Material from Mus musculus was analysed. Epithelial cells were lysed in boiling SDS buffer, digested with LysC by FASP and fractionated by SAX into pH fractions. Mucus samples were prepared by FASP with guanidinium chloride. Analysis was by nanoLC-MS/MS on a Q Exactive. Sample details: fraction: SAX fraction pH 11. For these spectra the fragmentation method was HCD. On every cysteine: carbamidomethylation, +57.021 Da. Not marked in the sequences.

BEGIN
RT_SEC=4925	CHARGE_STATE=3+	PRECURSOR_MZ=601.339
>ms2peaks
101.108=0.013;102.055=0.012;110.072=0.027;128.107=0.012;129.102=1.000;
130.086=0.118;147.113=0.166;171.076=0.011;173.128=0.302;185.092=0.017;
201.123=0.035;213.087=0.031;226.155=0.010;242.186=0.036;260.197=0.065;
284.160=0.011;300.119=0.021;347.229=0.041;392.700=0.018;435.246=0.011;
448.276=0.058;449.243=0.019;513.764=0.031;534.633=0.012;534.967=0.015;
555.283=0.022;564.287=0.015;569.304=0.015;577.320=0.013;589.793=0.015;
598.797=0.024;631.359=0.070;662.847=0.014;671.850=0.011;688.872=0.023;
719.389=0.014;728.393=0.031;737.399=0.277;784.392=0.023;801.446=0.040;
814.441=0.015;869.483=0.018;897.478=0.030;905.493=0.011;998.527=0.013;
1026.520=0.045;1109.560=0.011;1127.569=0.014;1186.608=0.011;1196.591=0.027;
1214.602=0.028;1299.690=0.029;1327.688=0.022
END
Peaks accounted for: {"147.113": "y1 +K", "260.197": "y2 +L", "347.229": "y3 +S", "448.276": "y4 +T", "577.320": "y5 +E", "905.493": "y8 +SQL", "631.359": "y11++ +SIR", "688.872": "y12++ +D", "737.399": "y13++ +P", "801.446": "y14++ +K", "534.633": "y14+++", "201.123": "b2 +SL", "728.393": "b13++", "129.102": "y1-H2O", "130.086": "y1-NH3", "242.186": "y2-H2O", "719.389": "b13-H2O++", "173.128": "a2", "185.092": "PD-CO internal", "213.087": "PD internal", "226.155": "KP internal", "300.119": "PDS internal", "569.304": "PDSIR internal", "101.108": "immonium K", "102.055": "immonium E", "534.967": "y14+++ 13C"}
Suggested sequence: SLKPDSIRSQLETSLK (very high)
Mods: none | Chemical formula: C77H136N22O27 | Protein: Aflatoxin B1 aldehyde reductase member 2 (Akr7a2, Q8CG76) | Position in protein: 121-136 | Protein's organism: Mus musculus | Precursor neutral mass: 1800.995 Da | Order not fixed by the main ion series: S1-L2, S6-R8, S9-L11